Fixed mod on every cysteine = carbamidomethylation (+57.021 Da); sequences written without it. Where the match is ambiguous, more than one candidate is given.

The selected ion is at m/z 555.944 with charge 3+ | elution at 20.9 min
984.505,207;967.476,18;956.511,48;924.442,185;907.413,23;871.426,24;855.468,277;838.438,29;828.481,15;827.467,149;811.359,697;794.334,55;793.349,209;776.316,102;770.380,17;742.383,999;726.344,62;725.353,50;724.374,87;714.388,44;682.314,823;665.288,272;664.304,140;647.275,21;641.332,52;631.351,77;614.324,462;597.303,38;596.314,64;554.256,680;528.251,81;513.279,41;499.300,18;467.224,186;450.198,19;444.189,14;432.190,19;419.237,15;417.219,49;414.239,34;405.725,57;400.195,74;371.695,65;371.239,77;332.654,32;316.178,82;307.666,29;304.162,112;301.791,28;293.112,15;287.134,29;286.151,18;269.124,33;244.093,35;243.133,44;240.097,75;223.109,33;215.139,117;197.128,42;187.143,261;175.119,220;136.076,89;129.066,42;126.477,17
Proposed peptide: TLRQDQLEQSYER
Est. probability: 99%
Not ruled out: -
Modifications: none
Chemical formula: C69H112N22O26
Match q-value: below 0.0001
Source protein: SH3 domain-containing protein (SMACR_07376, A0A8S8ZRZ9)
Residues: 1014-1026
Residues the ladder does not order: T1-L2
Assigned peaks: 136.076 Y immonium | 175.119 y1+ | 187.143 a2+ | 197.128 b2-H2O+ | 215.139 b2+ | 243.133 int(LE) | 244.093 int(QD) | 286.151 y2-H2O+ | 287.134 y2-NH3+ | 293.112 int(YE) | 304.162 y2+ | 307.666 b5++ | 332.654 y5-H2O++ | 371.239 b3+ | 371.695 b6++ | 400.195 int(RQD) | 450.198 y3-NH3+ | 467.224 y3+ | 499.300 b4+ | 513.279 int(LRQD) | 528.251 int(RQDQ) | 554.256 y4+ | 596.314 b5-H2O+ | 597.303 b5-NH3+ | 614.324 b5+ | 664.304 y5-H2O+ | 665.288 y5-NH3+ | 682.314 y5+ | 714.388 a6+ | 724.374 b6-H2O+ | 725.353 b6-NH3+ | 726.344 y11++ | 742.383 b6+ | 793.349 y6-H2O+ | 794.334 y6-NH3+ | 811.359 y6+ | 827.467 a7+ | 838.438 b7-NH3+ | 855.468 b7+ | 907.413 y7-NH3+ | 924.442 y7+ | 956.511 a8+ | 967.476 b8-NH3+ | 984.505 b8+

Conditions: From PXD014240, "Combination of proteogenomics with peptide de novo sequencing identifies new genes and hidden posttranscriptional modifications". This one is from Sordaria macrospora. The sample: strain: R19027 (wild type); genotype: wild type; genome: PRJNA391581; material: mycelium; time: 7 days; medium: BMM liquid medium; method: trypsin digestion, pH 8. The peptides come from proteins digested with trypsin.